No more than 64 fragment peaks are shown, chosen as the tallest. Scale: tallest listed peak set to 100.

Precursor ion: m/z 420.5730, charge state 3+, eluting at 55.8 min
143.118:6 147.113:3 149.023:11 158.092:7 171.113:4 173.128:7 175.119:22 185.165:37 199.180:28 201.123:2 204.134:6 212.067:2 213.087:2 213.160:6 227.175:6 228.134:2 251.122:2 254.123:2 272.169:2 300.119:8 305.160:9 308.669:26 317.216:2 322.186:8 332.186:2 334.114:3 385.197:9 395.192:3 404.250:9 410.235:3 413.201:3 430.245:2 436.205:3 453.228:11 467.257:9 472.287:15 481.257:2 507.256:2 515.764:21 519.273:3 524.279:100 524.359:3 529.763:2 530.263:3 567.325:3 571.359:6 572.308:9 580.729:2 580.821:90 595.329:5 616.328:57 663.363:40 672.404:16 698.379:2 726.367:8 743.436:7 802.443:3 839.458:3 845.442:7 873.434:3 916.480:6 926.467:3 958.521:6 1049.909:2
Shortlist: {"VLNNRPIMFR": 0.99}
PTMs: none
Chemical formula: C56H94N18O13S
Calculated monoisotopic mass: 1258.6968 Da
Error: +0.3 ppm
Intensity explained: 57%
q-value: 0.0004
Residues the ladder does not order: P6-I7
Ion assignments: y1-NH3 at 158.092, y1 at 175.119, a2 at 185.165, b2 at 213.160, LN internal at 228.134, y2-NH3 at 305.160, y2 at 322.186, y5^2+ at 332.186, b7^2+ at 404.250, y6^2+ at 410.235, y3-NH3 at 436.205, y3 at 453.228, y7^2+ at 467.257, y8-NH3^2+ at 515.764, y8^2+ at 524.279, y9-NH3^2+ at 572.308, y9^2+ at 580.821, y5 at 663.363, y6-NH3 at 802.443, y7-NH3 at 916.480

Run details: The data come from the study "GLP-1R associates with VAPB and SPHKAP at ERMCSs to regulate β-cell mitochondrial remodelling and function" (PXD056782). Sample origin: Rattus norvegicus. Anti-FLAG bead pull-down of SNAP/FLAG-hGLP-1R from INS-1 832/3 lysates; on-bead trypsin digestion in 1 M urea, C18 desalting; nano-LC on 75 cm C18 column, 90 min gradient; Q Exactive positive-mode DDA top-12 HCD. The sample: material: beta cell line (insulinoma cells); extract: anti-FLAG co-immunoprecipitate, on-bead tryptic digest. Digestion enzyme: trypsin. Instrument used: Q Exactive. Fragmentation used: HCD.